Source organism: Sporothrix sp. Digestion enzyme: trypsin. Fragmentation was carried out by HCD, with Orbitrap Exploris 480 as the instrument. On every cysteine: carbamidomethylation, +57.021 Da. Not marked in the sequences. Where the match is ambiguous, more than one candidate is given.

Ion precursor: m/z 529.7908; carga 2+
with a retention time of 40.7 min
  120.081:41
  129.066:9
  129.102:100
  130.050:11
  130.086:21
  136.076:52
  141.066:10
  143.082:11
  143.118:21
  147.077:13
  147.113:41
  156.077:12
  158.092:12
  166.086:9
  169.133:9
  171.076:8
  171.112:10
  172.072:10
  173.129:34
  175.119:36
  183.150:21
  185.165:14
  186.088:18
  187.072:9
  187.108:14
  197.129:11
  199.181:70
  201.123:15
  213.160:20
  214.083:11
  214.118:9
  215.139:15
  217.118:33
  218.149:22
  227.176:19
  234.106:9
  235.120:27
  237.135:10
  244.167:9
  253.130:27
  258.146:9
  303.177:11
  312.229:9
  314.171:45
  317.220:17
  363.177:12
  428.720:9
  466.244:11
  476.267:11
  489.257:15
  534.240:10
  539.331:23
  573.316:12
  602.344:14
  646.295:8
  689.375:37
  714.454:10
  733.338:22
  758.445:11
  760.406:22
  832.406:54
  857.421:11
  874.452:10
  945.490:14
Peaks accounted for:
y1-H2O	129.102
y1-NH3	130.086
y1	147.113
a2	199.181
b2	227.176
y2-H2O	258.146
y6	733.338
y7	832.406
y8	945.490
Call: IIVNDDLEK, 0.99
PTMs: none
Formula: C46H79N11O17
Theoretical neutral mass: 1057.5655 Da
Intensity explained: 28%
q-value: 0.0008
Neutral mass: 1057.567 Da
Residues the ladder does not order: N4-E8